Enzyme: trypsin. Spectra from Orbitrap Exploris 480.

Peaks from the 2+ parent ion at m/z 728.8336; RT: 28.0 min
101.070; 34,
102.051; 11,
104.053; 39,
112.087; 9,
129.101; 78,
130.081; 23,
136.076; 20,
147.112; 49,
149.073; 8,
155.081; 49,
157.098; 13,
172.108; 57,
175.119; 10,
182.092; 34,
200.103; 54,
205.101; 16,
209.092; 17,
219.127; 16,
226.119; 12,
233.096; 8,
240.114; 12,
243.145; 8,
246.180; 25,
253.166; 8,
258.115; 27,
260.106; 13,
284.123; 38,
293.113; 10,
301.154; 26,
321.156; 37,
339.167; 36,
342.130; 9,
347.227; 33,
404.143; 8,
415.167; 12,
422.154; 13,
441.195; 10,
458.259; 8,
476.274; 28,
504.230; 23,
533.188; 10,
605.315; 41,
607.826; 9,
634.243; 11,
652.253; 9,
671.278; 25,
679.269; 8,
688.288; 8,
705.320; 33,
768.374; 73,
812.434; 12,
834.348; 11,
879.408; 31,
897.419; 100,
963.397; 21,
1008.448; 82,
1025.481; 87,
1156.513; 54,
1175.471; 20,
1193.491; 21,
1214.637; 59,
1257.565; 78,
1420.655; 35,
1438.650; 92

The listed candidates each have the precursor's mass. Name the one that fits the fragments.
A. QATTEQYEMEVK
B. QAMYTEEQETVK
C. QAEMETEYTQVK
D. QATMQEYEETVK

Choice D, QATMQEYEETVK. Matched b and y ions by option: 6 for A, 6 for B, 4 for C and 12 for D.

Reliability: secure, 99%
Labelled peaks: 147.112 [y1] | 246.180 [y2] | 347.227 [y3] | 476.274 [y4] | 605.315 [y5] | 768.374 [y6] | 897.419 [y7] | 1025.481 [y8] | 1156.513 [y9] | 1257.565 [y10] | 200.103 [b2] | 301.154 [b3] | 129.101 [y1-H2O] | 458.259 [y4-H2O] | 879.408 [y7-H2O] | 1008.448 [y8-NH3] | 504.230 [y8-H2O²⁺] | 182.092 [b2-H2O] | 284.123 [b3-NH3] | 415.167 [b4-NH3] | 671.278 [b6-H2O] | 834.348 [b7-H2O] | 963.397 [b8-H2O] | 1193.491 [b10-H2O] | 101.070 [a1] | 172.108 [a2] | 205.101 [TM-CO internal] | 233.096 [TM internal] | 260.106 [MQ internal] | 293.113 [EY internal] | 404.143 [EYE-H2O internal] | 422.154 [EYE internal] | 104.053 [M immonium] | 136.076 [Y immonium]